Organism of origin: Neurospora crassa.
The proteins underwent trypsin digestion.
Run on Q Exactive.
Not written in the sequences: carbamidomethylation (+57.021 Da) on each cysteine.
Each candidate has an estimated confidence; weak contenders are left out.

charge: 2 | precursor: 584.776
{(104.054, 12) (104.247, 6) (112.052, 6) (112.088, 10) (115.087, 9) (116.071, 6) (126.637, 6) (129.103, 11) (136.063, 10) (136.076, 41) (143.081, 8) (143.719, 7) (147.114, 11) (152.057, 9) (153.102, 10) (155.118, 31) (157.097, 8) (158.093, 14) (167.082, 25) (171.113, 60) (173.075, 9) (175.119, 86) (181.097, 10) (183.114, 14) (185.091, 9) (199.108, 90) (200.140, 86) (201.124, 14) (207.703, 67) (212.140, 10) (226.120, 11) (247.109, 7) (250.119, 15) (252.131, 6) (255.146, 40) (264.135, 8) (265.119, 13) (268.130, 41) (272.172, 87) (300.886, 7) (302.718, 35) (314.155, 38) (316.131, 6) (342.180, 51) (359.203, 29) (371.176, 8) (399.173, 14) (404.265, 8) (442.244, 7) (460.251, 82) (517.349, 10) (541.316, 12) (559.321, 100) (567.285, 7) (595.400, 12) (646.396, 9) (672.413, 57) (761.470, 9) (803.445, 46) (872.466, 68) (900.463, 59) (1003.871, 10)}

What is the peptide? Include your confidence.
TPS[Phospho]MLVTSPR, 0.98

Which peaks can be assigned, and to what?
104.054  imm M
112.088  imm R-NH3
157.097  internal-SP-CO
158.093  y1-NH3
167.082  internal-SP-H2O
171.113  a2
175.119  y1
181.097  b2-H2O
183.114  internal-VT-H2O
185.091  internal-SP
199.108  b2
201.124  internal-VT
255.146  y2-NH3
268.130  b3-H3PO4
272.172  y2
342.180  y3-NH3
359.203  y3
399.173  b4-H3PO4
442.244  y4-H2O
460.251  y4
559.321  y5
803.445  y7
872.466  y8-H3PO4

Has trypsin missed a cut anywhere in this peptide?
Missed cleavages: none.

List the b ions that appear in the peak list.
b2.

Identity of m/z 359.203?
Peak m/z 359.203 -> y3: the last 3 residues (SPR), charge 1+.

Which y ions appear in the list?
y1, y2, y3, y4, y5 and y7.